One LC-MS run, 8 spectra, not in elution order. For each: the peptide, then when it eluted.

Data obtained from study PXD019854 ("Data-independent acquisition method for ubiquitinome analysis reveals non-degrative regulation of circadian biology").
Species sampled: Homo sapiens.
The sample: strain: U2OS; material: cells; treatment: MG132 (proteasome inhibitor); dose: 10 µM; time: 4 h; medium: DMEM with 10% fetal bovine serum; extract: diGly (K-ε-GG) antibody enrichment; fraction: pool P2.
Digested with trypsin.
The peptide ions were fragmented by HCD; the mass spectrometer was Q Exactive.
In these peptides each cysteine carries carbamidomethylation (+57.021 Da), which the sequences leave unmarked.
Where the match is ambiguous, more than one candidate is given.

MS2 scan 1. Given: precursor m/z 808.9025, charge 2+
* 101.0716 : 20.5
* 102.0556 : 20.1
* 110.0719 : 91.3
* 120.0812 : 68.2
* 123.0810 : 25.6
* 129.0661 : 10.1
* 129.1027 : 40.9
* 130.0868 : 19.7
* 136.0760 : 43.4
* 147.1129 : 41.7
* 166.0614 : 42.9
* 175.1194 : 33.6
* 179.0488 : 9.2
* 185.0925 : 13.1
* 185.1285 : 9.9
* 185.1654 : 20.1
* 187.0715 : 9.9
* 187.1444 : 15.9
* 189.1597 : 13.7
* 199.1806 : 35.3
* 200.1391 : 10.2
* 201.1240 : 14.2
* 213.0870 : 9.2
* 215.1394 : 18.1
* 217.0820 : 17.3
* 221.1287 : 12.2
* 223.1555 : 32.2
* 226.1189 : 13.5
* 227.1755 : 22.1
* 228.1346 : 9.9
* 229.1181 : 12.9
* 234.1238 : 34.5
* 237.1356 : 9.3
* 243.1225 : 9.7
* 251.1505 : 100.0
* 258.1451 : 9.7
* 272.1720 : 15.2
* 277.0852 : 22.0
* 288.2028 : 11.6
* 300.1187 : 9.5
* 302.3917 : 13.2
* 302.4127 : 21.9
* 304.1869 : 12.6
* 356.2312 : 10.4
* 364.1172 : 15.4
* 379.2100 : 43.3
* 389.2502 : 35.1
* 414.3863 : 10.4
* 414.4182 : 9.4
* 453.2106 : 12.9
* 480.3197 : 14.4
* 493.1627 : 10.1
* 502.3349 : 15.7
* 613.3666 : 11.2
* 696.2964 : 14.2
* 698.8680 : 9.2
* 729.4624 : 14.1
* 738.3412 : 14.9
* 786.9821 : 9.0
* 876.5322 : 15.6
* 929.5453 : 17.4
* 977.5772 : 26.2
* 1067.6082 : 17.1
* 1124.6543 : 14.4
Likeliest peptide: TDM(ox)EFTFVQLK(gg)K - 0.99
Assignments:
ion	m/z
y1	147.11
y2	389.25
y3	502.33
y5	729.46
y6	876.53
y7	977.58
y8	1124.65
b2	217.08
b3	364.12
b4	493.16
y1-H2O	129.10
y1-NH3	130.09
y4-NH3	613.37
b3-CH4SO	300.12
Imm-Q	101.07
Imm-E	102.06
Imm-F	120.08
Retention time: 67.6 min

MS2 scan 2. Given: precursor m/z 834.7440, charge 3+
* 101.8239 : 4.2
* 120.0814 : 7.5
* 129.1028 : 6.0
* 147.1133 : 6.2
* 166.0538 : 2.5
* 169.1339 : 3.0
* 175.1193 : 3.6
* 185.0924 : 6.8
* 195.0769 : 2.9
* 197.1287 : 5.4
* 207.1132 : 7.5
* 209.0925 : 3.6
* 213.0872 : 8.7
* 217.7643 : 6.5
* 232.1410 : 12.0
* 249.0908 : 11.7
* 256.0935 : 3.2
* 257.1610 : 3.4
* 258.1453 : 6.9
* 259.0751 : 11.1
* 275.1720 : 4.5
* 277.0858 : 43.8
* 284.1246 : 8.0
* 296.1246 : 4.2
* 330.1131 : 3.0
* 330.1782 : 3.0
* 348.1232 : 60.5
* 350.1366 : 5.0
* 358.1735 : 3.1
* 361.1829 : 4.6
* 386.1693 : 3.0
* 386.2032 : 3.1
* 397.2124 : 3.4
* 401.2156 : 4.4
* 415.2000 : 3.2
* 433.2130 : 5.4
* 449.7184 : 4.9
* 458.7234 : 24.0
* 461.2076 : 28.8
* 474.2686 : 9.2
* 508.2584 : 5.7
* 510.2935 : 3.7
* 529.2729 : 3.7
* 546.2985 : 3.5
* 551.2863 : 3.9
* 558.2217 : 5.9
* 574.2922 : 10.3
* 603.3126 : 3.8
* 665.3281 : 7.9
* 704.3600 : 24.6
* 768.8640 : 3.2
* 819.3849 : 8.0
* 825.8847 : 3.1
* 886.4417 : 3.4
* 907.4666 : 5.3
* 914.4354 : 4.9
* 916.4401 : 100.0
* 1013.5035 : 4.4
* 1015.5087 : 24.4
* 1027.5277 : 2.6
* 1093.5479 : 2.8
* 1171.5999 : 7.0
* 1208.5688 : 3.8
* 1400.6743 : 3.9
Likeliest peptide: M(ox)EALISK(gg)AQGGDGVVPDTELEGR - 0.99
Assignments:
ion	m/z
y1	175.12
y2	232.14
y3	361.18
y4	474.27
y5	603.31
y6	704.36
y7	819.38
y8	916.44
y8²⁺	458.72
y9	1015.51
y9²⁺	508.26
y11	1171.60
y14	1400.67
b2	277.09
b3	348.12
b4	461.21
b5	574.29
y8-H2O²⁺	449.72
b2-CH4SO	213.09
b2-H2O	259.08
b3-CH4SO	284.12
b3-H2O	330.11
b4-CH4SO	397.21
b5-CH4SO	510.29
b7-NH3	886.44
a2	249.09
a4	433.21
a5	546.30
int VP-CO	169.13
int VP	197.13
int SK(gg)	330.18
int SK(gg)A	401.22
int SK(gg)AQ	529.27
Retention time: 66.9 min

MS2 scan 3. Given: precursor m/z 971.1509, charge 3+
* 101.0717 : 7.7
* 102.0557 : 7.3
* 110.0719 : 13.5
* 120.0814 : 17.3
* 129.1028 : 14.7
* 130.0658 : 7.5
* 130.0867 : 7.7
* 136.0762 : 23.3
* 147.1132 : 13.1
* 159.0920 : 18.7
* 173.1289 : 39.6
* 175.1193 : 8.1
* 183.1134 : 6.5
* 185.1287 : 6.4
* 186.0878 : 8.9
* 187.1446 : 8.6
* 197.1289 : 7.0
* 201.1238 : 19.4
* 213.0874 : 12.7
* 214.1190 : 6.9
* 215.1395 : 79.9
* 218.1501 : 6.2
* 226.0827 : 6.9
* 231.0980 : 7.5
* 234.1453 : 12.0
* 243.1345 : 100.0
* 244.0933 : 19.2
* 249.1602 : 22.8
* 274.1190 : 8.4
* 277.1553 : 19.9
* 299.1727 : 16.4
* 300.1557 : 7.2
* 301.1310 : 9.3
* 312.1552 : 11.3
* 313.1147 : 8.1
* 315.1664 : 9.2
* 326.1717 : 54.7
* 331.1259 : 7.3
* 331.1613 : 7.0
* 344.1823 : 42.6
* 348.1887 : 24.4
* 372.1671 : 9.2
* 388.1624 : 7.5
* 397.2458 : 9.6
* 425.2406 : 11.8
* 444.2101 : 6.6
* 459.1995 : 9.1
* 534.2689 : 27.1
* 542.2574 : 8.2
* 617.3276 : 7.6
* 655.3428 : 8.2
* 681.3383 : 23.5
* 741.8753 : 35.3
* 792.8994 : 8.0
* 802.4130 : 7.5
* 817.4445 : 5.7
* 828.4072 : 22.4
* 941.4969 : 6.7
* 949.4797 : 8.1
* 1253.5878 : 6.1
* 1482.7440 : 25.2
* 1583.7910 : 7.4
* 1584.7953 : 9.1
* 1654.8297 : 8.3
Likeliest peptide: IETVNESWNALATPSDK(gg)LFFWNSK - 0.99
Assignments:
ion	m/z
y1	147.11
y2	234.15
y3	348.19
y4	534.27
y5	681.34
y6	828.41
y7	941.50
y11	1482.74
y11²⁺	741.88
y12	1583.79
y13	1654.83
b2	243.13
b3	344.18
y1-H2O	129.10
y1-NH3	130.09
y3-NH3	331.16
b3-H2O	326.17
b4-H2O	425.24
a2	215.14
int TV-CO	173.13
int TV-H2O	183.11
int AL	185.13
int NA	186.09
int TV	201.12
int ET-H2O	213.09
int VN	214.12
int NE-H2O	226.08
int ET	231.10
int NE	244.09
int SW	274.12
int NAL	299.17
int WN	301.13
int NES-H2O	313.11
int TVN	315.17
int NES	331.13
int WNA	372.17
int SWN	388.16
int ETVN	444.21
int SWNA	459.20
int PSDK(gg)	542.26
int PSDK(gg)L	655.34
int PSDK(gg)LF	802.41
Imm-E	102.06
Imm-F	120.08
Imm-W	159.09
y12 isotope	1584.80
Retention time: 91.5 min

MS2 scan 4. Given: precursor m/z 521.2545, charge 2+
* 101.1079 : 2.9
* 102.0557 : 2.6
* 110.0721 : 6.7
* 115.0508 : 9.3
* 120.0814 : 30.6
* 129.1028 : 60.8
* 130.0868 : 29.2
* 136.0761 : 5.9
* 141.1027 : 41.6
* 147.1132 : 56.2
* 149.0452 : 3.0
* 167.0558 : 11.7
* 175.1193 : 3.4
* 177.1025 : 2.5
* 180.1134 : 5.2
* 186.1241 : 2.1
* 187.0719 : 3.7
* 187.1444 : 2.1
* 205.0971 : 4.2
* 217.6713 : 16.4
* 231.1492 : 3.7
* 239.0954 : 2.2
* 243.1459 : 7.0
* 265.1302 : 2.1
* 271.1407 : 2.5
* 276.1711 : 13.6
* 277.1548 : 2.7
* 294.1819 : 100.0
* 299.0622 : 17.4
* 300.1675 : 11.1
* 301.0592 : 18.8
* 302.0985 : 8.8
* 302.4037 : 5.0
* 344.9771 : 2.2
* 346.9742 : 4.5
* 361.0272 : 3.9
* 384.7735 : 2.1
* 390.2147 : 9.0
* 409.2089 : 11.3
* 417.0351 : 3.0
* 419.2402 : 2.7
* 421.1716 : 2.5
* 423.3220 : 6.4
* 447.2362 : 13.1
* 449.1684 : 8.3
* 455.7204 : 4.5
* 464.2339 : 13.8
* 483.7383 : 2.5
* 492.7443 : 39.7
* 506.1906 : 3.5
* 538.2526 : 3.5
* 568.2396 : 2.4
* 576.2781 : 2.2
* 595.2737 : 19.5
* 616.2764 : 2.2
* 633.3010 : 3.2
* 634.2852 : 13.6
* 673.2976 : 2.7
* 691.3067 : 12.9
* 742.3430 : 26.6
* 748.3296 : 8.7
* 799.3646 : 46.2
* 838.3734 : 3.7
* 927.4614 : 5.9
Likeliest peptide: K(gg)GFGEDFK - 0.99
Assignments:
ion	m/z
y1	147.11
y2	294.18
y3	409.21
y4	538.25
y5	595.27
y6	742.34
y7	799.36
b2	300.17
b3	447.24
b5	633.30
b6	748.33
y1-H2O	129.10
y1-NH3	130.09
y2-H2O	276.17
y2-NH3	277.15
b5-NH3	616.28
a3	419.24
int GF-CO	177.10
int GE	187.07
int GF	205.10
int GED	302.10
int FGED	449.17
Imm-K	101.11
Imm-E	102.06
Imm-F	120.08
Retention time: 28.6 min

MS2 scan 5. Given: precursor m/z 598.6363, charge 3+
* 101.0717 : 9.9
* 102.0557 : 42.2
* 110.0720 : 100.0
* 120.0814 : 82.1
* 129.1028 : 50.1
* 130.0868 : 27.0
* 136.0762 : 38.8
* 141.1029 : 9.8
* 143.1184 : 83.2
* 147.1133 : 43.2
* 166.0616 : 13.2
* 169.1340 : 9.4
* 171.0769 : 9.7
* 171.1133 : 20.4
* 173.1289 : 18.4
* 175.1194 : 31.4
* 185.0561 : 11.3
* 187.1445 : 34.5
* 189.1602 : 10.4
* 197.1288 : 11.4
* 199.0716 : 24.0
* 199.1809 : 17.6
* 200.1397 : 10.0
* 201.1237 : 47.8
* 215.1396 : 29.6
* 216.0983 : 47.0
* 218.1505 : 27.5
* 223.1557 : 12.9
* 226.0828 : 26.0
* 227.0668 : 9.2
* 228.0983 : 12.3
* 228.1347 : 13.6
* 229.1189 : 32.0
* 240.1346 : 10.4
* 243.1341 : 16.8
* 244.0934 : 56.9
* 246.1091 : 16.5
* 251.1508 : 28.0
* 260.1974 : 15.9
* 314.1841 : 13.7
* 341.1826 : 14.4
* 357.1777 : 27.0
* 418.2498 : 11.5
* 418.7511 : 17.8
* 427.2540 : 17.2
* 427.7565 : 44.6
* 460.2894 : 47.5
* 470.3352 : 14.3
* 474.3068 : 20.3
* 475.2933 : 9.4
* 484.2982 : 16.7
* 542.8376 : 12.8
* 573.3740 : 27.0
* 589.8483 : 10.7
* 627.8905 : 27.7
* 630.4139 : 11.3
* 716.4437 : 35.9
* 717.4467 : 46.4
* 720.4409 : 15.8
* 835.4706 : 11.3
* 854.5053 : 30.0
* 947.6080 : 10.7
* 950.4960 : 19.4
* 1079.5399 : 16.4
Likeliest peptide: NEISGTLEDDFLK(gg)AK - 0.99
Assignments:
ion	m/z
y1	147.11
y2	218.15
y3	460.29
y4	573.37
y5	720.44
y6	835.47
y7	950.50
y8	1079.54
b2	244.09
b3	357.18
y1-H2O	129.10
y1-NH3	130.09
y2-H2O	200.14
y2-NH3	201.12
b2-H2O	226.08
b2-NH3	227.07
a2	216.10
int SGT-H2O	228.10
int SGT	246.11
Imm-E	102.06
Imm-F	120.08
Retention time: 71.0 min

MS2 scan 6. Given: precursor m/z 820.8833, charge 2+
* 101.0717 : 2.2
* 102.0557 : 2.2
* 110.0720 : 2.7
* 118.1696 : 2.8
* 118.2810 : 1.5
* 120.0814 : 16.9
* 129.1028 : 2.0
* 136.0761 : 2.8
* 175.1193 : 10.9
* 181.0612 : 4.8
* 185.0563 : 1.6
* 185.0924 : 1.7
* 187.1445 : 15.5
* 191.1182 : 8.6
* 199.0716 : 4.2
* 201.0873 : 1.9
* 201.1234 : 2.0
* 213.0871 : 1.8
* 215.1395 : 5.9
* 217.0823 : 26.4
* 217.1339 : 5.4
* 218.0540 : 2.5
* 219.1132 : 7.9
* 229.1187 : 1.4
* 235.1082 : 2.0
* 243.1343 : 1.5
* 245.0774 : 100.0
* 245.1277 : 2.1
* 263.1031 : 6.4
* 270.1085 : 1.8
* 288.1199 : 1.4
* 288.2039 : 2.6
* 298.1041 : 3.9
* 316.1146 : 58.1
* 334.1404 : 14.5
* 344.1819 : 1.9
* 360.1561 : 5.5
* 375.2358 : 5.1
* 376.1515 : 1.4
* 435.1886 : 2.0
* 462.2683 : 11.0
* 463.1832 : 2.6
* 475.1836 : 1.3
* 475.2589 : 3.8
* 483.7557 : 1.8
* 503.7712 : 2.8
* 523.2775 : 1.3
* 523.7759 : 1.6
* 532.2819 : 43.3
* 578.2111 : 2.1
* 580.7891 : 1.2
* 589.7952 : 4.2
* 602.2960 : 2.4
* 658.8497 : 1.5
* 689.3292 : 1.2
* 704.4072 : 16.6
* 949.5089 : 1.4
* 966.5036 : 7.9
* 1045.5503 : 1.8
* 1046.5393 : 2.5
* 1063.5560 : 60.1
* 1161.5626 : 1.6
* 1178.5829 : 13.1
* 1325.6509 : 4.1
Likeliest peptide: DEAFDPFDK(gg)SSLR - 0.99
Assignments:
ion	m/z
y1	175.12
y2	288.20
y3	375.24
y4	462.27
y5	704.41
y7	966.50
y7²⁺	483.76
y8	1063.56
y8²⁺	532.28
y9	1178.58
y9²⁺	589.80
y10	1325.65
b2	245.08
b3	316.11
b4	463.18
b5	578.21
y8-H2O	1045.55
y8-H2O²⁺	523.28
y9-NH3	1161.56
y9-H2O²⁺	580.79
b3-H2O	298.10
a2	217.08
a3	288.12
a4	435.19
int DP-CO	185.09
int AF-CO	191.12
int EA	201.09
int SL	201.12
int DP	213.09
int PF-CO	217.13
int AF	219.11
int FD-CO	235.11
int PF	245.13
int FD	263.10
int AFD	334.14
int FDP	360.16
int DPFD	475.18
int PFDK(gg)	602.30
int PFDK(gg)S	689.33
Imm-E	102.06
Imm-F	120.08
y8-H2O²⁺ isotope	523.78
Retention time: 70.2 min

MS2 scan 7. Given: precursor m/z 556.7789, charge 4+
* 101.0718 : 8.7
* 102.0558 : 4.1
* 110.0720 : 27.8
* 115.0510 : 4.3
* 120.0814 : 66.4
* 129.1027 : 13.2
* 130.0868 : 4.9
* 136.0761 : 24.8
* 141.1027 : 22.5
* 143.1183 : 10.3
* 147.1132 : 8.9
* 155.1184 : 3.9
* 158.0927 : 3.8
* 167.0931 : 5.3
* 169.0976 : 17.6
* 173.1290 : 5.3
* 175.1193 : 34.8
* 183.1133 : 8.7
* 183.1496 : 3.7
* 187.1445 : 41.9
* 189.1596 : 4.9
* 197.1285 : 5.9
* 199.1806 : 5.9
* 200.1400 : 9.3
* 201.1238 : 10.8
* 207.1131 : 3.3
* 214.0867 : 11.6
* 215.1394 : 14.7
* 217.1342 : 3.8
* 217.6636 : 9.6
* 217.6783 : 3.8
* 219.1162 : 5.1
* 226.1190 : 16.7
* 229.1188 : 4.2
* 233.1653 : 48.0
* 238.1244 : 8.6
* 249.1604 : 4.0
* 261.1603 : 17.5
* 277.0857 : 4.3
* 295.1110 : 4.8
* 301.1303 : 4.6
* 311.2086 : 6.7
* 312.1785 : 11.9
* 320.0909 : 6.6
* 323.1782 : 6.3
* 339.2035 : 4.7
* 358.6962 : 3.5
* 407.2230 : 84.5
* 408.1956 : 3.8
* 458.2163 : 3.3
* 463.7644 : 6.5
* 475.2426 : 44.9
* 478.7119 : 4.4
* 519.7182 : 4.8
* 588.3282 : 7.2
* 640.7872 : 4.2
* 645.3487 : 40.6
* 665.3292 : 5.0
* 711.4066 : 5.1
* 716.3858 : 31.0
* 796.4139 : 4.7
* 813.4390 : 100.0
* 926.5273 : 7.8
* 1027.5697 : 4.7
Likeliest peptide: IFM(ox)EK(gg)GDM(ox)VTLPAGIYHR - 0.99
Assignments:
ion	m/z
y1	175.12
y2	312.18
y3	475.24
y3²⁺	238.12
y4	588.33
y5	645.35
y5²⁺	323.18
y6	716.39
y6²⁺	358.70
y7	813.44
y7²⁺	407.22
y8	926.53
y8²⁺	463.76
y9	1027.57
b2	261.16
b3	408.20
y1-NH3	158.09
y3-NH3	458.22
y7-NH3	796.41
b10-H2O²⁺	640.79
a2	233.17
int PA-CO	141.10
int PA	169.10
int VT-CO	173.13
int VT-H2O	183.11
int TL-CO	187.14
int TL-H2O	197.13
int VT	201.12
int TL	215.14
int PAG	226.12
int M(ox)E	277.09
int FM(ox)	295.11
int YH	301.13
int GDM(ox)	320.09
int LPAG	339.20
Imm-E	102.06
Imm-H	110.07
Imm-F	120.08
Imm-Y	136.08
Retention time: 67.3 min

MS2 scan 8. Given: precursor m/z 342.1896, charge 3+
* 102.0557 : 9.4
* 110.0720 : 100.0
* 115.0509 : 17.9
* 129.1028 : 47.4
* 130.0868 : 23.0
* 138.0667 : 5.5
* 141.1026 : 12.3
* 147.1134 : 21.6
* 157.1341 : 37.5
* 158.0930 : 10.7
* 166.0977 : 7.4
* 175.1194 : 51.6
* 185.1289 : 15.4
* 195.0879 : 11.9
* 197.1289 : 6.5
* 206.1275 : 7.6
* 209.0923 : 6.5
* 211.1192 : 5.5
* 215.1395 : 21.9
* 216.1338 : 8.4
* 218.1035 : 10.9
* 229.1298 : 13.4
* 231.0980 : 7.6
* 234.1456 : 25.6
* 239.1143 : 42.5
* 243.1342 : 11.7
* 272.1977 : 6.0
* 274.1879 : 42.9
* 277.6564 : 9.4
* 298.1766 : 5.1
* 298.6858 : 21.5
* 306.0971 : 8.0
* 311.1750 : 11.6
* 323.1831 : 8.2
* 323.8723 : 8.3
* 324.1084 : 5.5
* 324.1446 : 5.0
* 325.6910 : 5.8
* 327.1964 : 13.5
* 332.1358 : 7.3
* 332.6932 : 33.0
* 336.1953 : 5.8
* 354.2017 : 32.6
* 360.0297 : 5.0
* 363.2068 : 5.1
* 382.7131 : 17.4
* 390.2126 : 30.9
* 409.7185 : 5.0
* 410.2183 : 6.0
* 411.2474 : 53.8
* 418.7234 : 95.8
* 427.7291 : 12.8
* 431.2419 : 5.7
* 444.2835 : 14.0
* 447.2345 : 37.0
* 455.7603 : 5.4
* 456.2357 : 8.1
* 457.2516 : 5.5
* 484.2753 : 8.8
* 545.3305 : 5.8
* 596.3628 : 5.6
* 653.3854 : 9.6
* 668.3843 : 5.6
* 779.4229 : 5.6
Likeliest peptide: IEEK(gg)HVR - 0.99
Assignments:
ion	m/z
y1	175.12
y2	274.19
y3	411.25
y3²⁺	206.13
y4	653.39
y4²⁺	327.20
y6²⁺	456.24
b2	243.13
y1-NH3	158.09
y5-H2O²⁺	382.71
y6-H2O²⁺	447.23
a2	215.14
Imm-E	102.06
Imm-H	110.07
Retention time: 11.6 min